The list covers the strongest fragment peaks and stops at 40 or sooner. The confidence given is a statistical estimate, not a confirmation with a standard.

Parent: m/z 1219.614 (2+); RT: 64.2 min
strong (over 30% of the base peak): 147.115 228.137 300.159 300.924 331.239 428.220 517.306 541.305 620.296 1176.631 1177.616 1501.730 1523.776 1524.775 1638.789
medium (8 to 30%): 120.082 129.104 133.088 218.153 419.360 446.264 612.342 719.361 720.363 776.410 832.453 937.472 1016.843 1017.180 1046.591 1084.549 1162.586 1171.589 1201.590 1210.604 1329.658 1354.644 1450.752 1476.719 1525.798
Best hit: DAIQLASTHFSSAFWC(cam)VADLAK (confidence 99%)
Modified residues: carbamidomethylation on C16; Molecular formula: C110H164N28O33S; Share of listed intensity explained: 50%; Backbone bonds with an ion: 16 of 21; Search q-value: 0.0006; Source protein: Methyltransferase domain-containing protein (RAK27_15500, A0AAW9JT87); Protein positions: 131-152; Organism: Carnobacterium maltaromaticum; Measured neutral mass: 2437.213 Da; Stretches of unproven order: D1-I3, S7-T8, S12-A13, C16-V17
Peak identities: 147.115 = y1, 218.153 = y2, 331.239 = y3, 446.264 = y4, 517.306 = y5, 776.410 = y7, 1354.644 = y12, 1501.730 = y13, 1638.789 = y14, 300.159 = b3, 428.220 = b4, 541.305 = b5, 612.342 = b6, 937.472 = b9, 1084.549 = b10, 1171.589 = b11, 1329.658 = b13, 1476.719 = b14, 129.104 = y1-H2O, 1162.586 = y10-H2O, 1210.604 = precursor-H2O^2, 120.082 = immonium F

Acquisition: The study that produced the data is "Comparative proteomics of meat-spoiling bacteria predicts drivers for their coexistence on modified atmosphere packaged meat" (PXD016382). For digestion, trypsin was used. Run on Q Exactive HF-X, fragmented with HCD.